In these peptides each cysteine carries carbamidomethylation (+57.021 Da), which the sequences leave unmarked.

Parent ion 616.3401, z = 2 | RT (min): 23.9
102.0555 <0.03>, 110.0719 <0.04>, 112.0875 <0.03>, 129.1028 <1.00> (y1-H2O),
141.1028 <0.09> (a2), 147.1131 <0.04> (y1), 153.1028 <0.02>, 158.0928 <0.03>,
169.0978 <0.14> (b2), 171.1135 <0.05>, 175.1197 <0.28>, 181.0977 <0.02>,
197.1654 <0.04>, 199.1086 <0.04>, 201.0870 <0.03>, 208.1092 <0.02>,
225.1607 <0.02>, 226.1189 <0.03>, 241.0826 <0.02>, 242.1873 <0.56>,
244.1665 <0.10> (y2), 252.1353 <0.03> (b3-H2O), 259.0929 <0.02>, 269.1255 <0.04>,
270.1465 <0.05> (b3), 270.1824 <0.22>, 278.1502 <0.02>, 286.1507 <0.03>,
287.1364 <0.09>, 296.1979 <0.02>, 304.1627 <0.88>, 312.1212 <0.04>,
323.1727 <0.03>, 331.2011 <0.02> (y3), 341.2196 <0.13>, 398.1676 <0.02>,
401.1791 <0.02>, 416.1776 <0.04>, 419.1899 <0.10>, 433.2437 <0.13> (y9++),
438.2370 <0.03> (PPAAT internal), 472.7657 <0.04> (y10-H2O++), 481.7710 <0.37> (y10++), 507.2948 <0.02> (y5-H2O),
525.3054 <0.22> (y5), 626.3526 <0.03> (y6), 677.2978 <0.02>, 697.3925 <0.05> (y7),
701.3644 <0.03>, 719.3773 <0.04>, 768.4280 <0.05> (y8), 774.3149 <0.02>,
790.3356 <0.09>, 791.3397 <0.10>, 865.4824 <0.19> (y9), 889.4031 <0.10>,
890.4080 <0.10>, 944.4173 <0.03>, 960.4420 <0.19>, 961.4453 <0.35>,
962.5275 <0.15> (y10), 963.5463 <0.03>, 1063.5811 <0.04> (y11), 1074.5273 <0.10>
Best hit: APTPPAATPPSPK, probability 99%
Modified residues: none; Precursor mass error: +3.9 ppm; Intensity explained: 40%; Backbone bonds with an ion: 10 of 12

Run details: The sample was taken from Homo sapiens. Recorded for this sample: clinical group: histologically normal; time: adult; material: heart; extract: basic reversed-phase peptide fractionation; method: basic reversed-phase fractionation, LTQ Orbitrap Velos; fraction: 23. Fragmentation | HCD.